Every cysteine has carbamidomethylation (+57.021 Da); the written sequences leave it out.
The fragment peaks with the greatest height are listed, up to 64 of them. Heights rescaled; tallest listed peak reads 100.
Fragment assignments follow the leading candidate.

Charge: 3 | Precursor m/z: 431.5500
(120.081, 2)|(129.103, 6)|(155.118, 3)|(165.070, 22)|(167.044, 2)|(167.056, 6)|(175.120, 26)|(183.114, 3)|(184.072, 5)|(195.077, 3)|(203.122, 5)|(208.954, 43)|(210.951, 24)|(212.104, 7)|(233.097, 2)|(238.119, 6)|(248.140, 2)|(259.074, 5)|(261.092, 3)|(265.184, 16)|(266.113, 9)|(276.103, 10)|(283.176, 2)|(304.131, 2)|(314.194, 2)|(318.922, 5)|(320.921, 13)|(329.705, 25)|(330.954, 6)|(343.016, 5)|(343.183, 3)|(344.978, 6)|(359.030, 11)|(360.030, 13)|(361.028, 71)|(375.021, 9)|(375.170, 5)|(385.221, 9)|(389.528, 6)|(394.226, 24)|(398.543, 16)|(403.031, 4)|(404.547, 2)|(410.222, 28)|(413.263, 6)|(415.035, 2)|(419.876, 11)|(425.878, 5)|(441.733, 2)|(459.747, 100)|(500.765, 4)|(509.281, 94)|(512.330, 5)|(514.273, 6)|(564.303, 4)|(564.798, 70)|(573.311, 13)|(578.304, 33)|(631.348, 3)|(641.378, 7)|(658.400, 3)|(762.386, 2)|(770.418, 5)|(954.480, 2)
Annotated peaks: 175.120 is y1 | 212.104 is b2-CH4SO | 233.097 is internal ME-CO | 259.074 is b2-NH3 | 261.092 is internal ME | 265.184 is y4 2+ | 276.103 is b2 | 314.194 is y2-NH3 | 329.705 is y5 2+ | 375.170 is b3 | 385.221 is y6-H2O 2+ | 394.226 is y6 2+ | 410.222 is precursor-CH4SO 3+ | 413.263 is y3-NH3 | 425.878 is precursor-NH3 3+ | 459.747 is y7 2+ | 500.765 is y8-NH3 2+ | 509.281 is y8 2+ | 512.330 is y4-NH3 | 564.303 is y9-H2O 2+ | 564.798 is y9-NH3 2+ | 573.311 is y9 2+ | 641.378 is y5-NH3 | 658.400 is y5 | 770.418 is y6-NH3
Assignment: M[Oxidation]QVMEEVVRR (probable)
PTMs: oxidation on M1 | Chemical formula: C52H93N17O17S2 | Mass error: -7.3 ppm | Intensity explained: 56% | Bond coverage: 7 of 9 | From protein: Beta-glucuronidase (GUSB, P08236) | Species: Homo sapiens | Stretches of unproven order: V7-R9

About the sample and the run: Sample organism: Homo sapiens. Fragmentation method: HCD.